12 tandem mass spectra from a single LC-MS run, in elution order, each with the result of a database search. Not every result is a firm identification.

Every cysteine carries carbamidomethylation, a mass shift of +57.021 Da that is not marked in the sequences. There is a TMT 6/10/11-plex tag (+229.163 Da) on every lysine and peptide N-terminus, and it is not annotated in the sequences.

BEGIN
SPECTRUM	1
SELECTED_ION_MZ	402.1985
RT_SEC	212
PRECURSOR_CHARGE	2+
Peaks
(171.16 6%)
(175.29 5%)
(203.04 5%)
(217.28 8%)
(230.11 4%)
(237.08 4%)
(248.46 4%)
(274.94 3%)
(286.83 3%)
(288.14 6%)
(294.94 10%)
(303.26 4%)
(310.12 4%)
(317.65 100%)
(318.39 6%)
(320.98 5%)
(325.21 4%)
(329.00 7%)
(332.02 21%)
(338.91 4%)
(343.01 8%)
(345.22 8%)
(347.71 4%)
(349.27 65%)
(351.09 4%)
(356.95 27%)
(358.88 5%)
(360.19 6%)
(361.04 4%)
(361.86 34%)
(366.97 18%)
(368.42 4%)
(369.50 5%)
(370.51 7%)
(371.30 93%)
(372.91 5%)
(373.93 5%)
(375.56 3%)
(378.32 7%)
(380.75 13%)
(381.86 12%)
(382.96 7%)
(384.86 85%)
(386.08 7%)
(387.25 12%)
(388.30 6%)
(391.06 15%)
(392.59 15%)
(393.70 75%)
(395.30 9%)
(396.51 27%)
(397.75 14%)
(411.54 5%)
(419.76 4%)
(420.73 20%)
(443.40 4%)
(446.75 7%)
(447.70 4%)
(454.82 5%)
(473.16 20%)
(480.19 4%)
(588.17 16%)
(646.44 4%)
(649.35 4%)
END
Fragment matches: -
Peptide call: no peptide assigned

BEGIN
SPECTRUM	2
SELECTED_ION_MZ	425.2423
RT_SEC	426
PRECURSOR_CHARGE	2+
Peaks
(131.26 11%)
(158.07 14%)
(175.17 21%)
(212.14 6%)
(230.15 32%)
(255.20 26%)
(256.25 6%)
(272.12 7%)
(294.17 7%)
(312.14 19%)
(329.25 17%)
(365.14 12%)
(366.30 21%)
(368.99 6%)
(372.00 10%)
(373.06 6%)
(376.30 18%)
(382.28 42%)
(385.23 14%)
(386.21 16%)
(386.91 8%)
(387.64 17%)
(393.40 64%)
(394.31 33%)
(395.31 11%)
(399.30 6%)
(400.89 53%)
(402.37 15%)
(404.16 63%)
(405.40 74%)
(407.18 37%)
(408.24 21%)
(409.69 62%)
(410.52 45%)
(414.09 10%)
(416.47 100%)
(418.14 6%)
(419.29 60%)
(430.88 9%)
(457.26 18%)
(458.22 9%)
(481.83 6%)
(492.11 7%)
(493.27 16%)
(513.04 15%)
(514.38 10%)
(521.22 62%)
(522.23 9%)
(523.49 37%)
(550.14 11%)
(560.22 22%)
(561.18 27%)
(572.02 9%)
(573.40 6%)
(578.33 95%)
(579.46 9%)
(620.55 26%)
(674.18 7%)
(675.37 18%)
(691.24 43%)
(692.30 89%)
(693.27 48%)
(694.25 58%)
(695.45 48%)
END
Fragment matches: -
Peptide call: none found

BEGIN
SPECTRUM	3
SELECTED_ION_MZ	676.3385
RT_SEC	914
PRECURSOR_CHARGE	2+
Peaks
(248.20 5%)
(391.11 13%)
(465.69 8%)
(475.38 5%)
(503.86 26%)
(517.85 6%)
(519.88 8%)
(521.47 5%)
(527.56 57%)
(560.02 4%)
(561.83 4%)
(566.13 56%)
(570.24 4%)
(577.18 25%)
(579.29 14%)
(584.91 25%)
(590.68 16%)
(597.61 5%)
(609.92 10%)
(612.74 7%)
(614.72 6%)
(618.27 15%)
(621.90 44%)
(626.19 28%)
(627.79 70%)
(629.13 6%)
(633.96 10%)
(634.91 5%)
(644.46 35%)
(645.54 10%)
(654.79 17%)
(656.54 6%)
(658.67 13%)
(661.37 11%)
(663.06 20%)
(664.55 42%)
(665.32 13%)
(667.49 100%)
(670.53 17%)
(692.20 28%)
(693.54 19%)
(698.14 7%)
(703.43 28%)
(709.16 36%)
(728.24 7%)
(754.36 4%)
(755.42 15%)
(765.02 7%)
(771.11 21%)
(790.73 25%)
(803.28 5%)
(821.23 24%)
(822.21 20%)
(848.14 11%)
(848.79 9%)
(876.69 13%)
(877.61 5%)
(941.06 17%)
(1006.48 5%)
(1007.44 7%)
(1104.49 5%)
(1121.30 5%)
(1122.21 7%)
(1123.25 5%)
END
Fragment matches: -
Peptide call: no reliable match

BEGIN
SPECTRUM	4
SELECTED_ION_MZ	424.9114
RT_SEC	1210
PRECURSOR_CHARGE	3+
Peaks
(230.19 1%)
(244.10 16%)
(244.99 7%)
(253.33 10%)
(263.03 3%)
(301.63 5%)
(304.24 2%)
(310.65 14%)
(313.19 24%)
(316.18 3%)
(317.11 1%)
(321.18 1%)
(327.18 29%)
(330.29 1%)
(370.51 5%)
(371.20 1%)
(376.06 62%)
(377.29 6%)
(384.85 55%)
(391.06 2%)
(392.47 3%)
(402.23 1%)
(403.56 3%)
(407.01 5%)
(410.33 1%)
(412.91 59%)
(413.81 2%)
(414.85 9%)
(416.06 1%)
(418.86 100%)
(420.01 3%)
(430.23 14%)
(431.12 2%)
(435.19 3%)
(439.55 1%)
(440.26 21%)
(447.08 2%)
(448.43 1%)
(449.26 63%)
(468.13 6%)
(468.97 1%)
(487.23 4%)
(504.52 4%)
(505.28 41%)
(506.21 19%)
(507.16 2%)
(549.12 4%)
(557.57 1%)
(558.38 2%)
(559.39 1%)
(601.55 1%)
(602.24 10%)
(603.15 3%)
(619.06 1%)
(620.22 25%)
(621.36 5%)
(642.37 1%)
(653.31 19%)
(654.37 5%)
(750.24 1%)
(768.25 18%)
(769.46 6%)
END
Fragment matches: b3++ or y2-H2O++ (244.10), y2++ (253.33), y3++ (301.63), b5-H2O++ (327.18), y1 (376.06), b6++ (384.85), prec-H2O+++ (418.86), b2 (430.23), b2 M+1 (431.12), b7-H2O++ (440.26), b7++ (449.26), y2 (505.28), y3 (602.24), y3 M+1 (603.15), b5-H2O (653.31), b5-H2O M+1 (654.37), b6 (768.25)
Peptide call: AEGSPPEK
Est. probability: 45%
Lower-ranked matches: SPAEGPEK, probability 10%; another sequence or form, probability 45%
Another sequence also explains some of the peaks.

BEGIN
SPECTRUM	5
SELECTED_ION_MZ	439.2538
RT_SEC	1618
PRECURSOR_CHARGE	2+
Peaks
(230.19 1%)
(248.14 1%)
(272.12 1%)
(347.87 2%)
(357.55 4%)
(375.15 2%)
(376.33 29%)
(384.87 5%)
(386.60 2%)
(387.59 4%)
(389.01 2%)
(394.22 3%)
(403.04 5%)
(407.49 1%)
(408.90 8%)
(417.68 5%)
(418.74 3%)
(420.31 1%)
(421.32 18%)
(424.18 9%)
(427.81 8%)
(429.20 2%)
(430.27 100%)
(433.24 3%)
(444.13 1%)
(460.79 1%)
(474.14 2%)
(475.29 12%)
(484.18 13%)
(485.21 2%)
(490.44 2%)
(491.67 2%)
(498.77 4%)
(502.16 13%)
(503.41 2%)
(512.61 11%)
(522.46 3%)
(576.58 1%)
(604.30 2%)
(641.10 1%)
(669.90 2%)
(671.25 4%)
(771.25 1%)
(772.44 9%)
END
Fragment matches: -
Peptide call: not identified

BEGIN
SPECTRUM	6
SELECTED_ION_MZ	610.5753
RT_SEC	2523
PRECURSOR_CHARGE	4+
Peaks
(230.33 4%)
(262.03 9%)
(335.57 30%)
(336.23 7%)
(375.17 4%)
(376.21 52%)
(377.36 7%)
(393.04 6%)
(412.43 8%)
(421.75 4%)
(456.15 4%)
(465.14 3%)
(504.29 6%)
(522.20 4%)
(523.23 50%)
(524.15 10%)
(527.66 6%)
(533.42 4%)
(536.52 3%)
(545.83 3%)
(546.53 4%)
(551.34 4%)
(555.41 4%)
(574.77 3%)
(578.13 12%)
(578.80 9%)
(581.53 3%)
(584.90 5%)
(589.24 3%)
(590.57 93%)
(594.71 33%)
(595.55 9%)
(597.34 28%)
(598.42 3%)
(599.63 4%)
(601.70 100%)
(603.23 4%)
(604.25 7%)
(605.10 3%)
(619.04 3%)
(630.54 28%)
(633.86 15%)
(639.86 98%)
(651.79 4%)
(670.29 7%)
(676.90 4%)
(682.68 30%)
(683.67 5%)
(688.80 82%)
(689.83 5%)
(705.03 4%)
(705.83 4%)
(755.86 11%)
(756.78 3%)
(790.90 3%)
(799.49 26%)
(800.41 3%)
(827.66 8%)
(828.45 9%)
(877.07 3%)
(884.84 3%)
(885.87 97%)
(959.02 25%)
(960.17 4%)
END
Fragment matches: -
Peptide call: none found

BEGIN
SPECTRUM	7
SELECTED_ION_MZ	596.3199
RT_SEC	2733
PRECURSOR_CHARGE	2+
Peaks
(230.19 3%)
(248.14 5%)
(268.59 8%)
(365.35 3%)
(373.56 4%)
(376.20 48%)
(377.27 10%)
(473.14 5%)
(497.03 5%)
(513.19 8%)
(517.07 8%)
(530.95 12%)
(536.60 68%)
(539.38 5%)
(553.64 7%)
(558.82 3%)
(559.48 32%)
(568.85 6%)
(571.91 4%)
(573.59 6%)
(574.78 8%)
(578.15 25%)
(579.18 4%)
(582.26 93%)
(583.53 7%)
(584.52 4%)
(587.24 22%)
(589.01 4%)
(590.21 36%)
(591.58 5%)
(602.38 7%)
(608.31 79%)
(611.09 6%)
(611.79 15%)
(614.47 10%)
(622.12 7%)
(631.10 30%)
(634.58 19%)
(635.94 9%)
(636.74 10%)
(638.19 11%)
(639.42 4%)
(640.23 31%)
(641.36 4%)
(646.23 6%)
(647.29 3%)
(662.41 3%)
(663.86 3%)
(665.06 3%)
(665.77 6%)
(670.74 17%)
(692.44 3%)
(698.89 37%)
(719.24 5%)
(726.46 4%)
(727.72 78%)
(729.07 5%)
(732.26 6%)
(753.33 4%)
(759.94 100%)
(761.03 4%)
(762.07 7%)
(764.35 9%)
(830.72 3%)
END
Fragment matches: -
Peptide call: no reliable match

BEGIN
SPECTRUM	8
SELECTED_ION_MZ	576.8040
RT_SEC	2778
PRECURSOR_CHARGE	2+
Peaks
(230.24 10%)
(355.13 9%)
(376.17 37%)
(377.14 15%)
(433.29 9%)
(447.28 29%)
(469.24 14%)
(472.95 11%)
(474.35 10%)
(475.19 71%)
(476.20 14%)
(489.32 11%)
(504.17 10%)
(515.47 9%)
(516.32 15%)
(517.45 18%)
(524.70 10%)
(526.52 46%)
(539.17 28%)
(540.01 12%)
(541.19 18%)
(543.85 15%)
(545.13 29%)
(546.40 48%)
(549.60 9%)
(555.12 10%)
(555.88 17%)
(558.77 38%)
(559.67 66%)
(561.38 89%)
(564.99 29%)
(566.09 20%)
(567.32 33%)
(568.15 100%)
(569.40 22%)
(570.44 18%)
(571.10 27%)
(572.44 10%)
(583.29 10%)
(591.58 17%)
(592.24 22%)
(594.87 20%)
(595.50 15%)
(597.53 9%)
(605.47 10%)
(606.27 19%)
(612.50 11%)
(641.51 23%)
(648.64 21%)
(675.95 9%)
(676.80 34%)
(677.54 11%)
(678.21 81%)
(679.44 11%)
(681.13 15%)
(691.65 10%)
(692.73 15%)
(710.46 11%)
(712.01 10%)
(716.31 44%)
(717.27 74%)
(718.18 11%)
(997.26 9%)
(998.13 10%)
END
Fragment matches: -
Peptide call: not identified

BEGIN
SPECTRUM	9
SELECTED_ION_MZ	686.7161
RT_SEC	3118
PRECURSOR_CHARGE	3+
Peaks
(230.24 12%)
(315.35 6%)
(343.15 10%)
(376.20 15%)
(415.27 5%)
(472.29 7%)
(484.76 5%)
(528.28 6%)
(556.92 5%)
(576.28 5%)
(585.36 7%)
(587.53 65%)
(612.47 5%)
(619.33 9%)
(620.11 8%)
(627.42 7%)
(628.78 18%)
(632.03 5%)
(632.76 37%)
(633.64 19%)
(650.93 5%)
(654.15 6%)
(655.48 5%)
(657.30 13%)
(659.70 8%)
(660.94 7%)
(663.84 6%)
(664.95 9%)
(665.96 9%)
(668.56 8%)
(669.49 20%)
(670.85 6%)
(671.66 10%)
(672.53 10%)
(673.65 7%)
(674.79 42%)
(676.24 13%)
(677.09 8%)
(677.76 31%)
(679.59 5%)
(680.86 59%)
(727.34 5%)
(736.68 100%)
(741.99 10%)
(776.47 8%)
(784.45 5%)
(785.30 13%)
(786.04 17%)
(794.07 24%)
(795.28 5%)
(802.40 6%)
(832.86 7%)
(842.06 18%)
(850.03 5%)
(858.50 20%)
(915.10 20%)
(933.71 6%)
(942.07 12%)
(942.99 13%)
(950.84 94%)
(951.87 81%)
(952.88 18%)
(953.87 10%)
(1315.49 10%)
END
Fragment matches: -
Peptide call: unassigned

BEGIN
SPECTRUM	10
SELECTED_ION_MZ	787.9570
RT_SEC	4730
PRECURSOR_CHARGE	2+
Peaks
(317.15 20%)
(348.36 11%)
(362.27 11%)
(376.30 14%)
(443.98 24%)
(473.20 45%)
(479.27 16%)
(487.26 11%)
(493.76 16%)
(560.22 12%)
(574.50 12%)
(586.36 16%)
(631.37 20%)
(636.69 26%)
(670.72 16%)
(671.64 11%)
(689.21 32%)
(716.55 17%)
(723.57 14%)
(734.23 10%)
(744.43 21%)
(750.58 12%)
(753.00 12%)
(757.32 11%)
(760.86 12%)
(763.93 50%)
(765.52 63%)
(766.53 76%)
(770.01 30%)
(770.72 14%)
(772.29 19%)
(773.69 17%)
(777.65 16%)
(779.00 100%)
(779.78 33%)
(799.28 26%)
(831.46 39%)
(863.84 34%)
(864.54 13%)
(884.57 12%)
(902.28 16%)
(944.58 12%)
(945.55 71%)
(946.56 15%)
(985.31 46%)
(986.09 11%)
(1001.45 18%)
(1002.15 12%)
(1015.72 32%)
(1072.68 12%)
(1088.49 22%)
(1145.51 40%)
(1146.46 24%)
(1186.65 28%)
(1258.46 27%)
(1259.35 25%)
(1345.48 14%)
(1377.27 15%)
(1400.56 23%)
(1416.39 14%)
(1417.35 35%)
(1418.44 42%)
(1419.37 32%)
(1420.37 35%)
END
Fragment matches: -
Peptide call: unidentified

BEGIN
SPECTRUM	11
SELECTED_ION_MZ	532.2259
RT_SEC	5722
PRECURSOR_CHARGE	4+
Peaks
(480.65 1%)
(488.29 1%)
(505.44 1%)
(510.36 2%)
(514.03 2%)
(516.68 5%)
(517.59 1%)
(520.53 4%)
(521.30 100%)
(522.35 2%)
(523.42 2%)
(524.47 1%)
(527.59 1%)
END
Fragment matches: -
Peptide call: no peptide assigned

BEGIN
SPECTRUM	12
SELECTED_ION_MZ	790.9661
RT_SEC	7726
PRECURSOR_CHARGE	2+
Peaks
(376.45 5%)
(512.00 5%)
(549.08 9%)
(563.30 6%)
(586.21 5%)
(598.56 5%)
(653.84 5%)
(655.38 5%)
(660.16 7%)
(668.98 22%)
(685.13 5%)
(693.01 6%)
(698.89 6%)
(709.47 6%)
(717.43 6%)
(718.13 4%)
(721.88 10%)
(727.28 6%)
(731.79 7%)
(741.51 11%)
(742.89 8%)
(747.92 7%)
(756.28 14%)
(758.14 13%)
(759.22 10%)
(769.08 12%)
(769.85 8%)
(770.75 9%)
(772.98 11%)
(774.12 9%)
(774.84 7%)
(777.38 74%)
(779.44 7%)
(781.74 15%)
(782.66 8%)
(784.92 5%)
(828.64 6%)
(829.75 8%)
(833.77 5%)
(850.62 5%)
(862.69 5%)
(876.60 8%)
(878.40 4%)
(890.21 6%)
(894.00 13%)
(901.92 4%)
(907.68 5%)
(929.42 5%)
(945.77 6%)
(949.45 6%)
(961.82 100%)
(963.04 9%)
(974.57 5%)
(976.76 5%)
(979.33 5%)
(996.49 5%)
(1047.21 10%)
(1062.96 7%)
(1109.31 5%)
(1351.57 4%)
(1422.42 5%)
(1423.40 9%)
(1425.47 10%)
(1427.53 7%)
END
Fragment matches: -
Peptide call: none found

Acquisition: Species listed for the study: Homo sapiens and Mus musculus. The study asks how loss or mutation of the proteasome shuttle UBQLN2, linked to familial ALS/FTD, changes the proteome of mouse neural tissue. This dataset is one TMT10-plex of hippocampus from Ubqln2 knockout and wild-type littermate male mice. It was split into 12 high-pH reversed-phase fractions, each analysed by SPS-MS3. Urea lysis, reduction/alkylation, methanol-chloroform precipitation, LysC/trypsin digestion, TMT10-plex labelling, basic-pH reversed-phase fractionation (12 fractions), nanoLC C18 with SPS-MS3 on an Orbitrap Fusion. The sample: material: hippocampus; tmt channels: Ubqln2 knockout and wild type littermates mixed; method: TMT10-plex SPS-MS3, Orbitrap Fusion; fraction: 1. The proteins underwent trypsin digestion. Note that fragmentation was by CID. MS2 resolution: low (0.5 m/z tolerance).